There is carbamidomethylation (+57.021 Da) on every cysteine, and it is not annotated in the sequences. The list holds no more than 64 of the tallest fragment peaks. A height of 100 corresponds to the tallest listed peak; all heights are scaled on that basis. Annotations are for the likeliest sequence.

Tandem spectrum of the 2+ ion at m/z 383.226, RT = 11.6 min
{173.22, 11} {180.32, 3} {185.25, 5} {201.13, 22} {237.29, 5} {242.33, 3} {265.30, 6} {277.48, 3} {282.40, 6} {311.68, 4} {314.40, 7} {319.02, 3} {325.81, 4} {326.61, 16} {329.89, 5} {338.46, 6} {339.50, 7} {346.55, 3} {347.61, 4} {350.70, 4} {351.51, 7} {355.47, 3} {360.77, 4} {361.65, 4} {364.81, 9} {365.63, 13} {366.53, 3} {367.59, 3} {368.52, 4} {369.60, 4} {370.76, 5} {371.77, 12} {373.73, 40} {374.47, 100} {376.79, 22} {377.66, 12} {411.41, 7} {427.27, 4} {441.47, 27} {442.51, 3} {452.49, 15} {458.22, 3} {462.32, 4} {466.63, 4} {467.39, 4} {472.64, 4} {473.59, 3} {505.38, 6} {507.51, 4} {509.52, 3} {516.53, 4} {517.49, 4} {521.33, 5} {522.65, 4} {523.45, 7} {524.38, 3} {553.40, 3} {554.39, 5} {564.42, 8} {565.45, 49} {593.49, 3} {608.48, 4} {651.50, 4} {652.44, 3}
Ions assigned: 374.47 [p-H2O++] | 565.45 [y5] | 201.13 [b2] | 452.49 [y4] | 173.22 [a2] | 314.40 [b3]
Candidate: AEIIADK[Label:13C(6)]
Assignment confidence: 0.90
Alternative assignments: none found
Formula: C27[13C]6H58N8O12; Calculated monoisotopic mass: 764.4375 Da; Bond coverage: 2 of 6; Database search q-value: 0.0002; Protein match: Heterogeneous nuclear ribonucleoprotein A0 (HNRNPA0, Q13151); Taxon: Homo sapiens; Observed mass: 764.437 Da; Order taken from the database: A1-E2, I4-K7

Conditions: This one is from Homo sapiens. Sample details: strain: HCT116; material: cells; treatment: anti-FLAG immunoprecipitation (iChIP of p16INK4A locus). Proteolytic enzyme: trypsin. Instrument: LTQ Orbitrap Velos (fragmentation by CID). The fragment scans are low resolution (about ±0.5 m/z).